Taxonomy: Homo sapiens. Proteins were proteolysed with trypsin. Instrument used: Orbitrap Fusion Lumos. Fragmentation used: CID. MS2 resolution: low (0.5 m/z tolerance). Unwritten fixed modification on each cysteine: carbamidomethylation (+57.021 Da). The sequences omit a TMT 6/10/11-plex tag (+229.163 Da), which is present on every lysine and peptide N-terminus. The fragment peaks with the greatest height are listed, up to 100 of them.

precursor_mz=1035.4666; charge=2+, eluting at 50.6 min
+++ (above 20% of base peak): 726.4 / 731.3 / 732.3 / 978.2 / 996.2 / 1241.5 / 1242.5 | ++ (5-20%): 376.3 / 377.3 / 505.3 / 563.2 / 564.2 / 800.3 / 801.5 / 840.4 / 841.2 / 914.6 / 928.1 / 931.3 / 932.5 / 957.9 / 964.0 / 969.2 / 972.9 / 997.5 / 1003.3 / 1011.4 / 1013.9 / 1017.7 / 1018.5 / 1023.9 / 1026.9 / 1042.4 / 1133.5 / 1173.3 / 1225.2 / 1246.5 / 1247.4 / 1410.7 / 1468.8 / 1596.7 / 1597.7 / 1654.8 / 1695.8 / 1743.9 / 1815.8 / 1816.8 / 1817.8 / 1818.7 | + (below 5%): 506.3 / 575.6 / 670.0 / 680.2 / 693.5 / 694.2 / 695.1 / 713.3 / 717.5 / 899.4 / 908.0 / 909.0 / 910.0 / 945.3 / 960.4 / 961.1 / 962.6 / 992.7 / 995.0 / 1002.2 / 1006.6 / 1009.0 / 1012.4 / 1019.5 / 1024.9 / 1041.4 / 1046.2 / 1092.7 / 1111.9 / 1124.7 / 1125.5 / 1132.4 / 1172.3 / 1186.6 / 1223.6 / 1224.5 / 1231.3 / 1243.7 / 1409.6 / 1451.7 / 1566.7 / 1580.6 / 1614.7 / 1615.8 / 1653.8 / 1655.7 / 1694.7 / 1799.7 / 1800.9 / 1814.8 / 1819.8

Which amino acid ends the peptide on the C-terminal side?
Lysine (K)

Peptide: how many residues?
The peptide is 13 residues long.

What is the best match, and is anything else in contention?
FGEYNSNMS[+79.9663]PEEK
ID confidence: almost certain, 99%

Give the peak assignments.
376.3 (y1); 505.3 (y2); 506.3 (y2 isotope); 563.2 (b3); 726.4 (b4); 731.3 (y4); 800.3 (y5-98); 840.4 (b5); 841.2 (b5 isotope); 931.3 (y6-98); 1011.4 (y6-18); 1041.4 (b7); 1241.5 (b9-98); 1246.5 (y9-98); 1247.4 (y9-98 isotope); 1409.6 (y10-98); 1596.7 (b12-98); 1694.7 (b12)

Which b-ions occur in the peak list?
b3, b4, b5, b7 and b12.

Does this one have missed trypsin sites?
None present.